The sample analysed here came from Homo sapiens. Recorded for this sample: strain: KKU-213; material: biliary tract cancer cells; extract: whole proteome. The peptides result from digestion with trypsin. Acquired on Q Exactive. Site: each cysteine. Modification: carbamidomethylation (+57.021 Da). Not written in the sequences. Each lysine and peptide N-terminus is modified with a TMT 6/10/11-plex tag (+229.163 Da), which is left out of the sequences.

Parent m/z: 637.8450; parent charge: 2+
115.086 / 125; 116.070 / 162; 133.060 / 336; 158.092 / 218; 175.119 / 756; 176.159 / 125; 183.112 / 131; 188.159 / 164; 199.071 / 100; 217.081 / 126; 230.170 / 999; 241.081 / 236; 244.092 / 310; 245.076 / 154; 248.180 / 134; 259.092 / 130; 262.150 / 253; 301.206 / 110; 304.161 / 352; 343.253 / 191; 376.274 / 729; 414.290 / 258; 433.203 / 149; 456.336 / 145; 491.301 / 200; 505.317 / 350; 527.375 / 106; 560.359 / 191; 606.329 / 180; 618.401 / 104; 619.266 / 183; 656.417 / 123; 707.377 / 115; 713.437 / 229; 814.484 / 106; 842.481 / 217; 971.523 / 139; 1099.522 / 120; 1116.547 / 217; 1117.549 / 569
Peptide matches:
1) LLQEEEER, probability 0.99
Mods: only the fixed ones; Calculated mass: 1273.6717 Da; Precursor mass error: +2.9 ppm; Bond coverage: 6 of 7; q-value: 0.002; Precursor neutral mass: 1273.675 Da; Order taken from the database: Q3-E4
Fragment assignments: cleaved tag at 230.170, y1 at 175.119, y2 at 304.161, b4 at 713.437, y1-NH3 at 158.092, b5 at 842.481, b1 at 343.253, y3 at 433.203, b2 at 456.336, b6 at 971.523, a5 at 814.484